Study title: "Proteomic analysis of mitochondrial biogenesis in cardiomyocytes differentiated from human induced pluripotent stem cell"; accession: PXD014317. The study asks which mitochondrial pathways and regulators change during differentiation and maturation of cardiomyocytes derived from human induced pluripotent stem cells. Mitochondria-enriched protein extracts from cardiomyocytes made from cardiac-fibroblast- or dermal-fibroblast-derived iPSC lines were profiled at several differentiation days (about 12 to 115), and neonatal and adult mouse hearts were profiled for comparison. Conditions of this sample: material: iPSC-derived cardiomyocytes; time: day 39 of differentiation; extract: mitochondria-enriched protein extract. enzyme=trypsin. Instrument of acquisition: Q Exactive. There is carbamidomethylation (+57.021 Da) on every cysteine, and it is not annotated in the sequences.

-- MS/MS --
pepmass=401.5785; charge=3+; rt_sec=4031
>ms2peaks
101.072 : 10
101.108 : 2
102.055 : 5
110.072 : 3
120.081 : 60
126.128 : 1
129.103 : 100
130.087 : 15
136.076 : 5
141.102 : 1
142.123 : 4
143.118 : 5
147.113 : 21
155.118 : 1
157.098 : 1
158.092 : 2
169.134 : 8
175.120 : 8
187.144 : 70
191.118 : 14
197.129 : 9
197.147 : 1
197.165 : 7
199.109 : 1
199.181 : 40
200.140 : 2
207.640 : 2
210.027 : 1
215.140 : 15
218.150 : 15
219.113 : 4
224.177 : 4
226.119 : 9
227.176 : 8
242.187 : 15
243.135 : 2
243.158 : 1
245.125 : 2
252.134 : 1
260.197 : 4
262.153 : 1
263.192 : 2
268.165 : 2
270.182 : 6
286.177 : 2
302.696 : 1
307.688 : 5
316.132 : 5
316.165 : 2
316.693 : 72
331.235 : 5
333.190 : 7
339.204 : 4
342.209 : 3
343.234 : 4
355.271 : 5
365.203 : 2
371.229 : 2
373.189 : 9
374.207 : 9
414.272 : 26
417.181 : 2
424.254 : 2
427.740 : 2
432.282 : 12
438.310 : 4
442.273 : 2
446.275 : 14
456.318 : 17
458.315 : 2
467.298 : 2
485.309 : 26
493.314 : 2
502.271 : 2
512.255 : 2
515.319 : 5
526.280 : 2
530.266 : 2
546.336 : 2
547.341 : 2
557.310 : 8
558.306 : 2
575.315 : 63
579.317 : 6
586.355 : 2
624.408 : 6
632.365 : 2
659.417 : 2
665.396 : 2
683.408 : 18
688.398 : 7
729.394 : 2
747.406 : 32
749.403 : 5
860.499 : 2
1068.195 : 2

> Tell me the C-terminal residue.
Lysine (K)

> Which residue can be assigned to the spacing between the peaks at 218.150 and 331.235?
Peak-to-peak difference 113.085; matches leucine or isoleucine (L/I), residue mass 113.084.

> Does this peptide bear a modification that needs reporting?
Yes, it bears oxidation on M7.

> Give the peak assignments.
147.113 y1 +K, 218.150 y2 +A, 331.235 y3 +I, 432.282 y4 +T, 579.317 y5 +M[+15.9949], 747.406 y7 +PA, 374.207 y7++, 860.499 y8 +I, 215.140 b2 +TL, 343.234 b3 +K, 456.318 b4 +I, 624.408 b6 +PA, 129.103 y1-H2O, 130.087 y1-NH3, 200.140 y2-H2O, 414.272 y4-H2O, 207.640 y4-H2O++, 515.319 y5-CH4SO, 586.355 y6-CH4SO, 683.408 y7-CH4SO, 729.394 y7-H2O, 342.209 y7-CH4SO++, 365.203 y7-H2O++, 197.129 b2-H2O, 438.310 b4-H2O, 427.740 b8-H2O++, 187.144 a2, 268.165 internal TIA-H2O, 286.177 internal TIA, 316.132 internal PAM[+15.9949], 355.271 internal LKI, 417.181 internal PAM[+15.9949]T, 530.266 internal PAM[+15.9949]TI, 101.108 immonium K

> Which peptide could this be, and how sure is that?
1. TLKIPAM[+15.9949]TIAK: near certain

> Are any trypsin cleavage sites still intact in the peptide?
1 altogether: after K3.

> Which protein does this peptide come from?
60 kDa heat shock protein, mitochondrial (HSPD1, P10809, Homo sapiens), residues 471 to 481.

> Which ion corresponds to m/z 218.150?
For m/z 218.150, the assignment is y2: the last 2 residues (AK), charge 1+.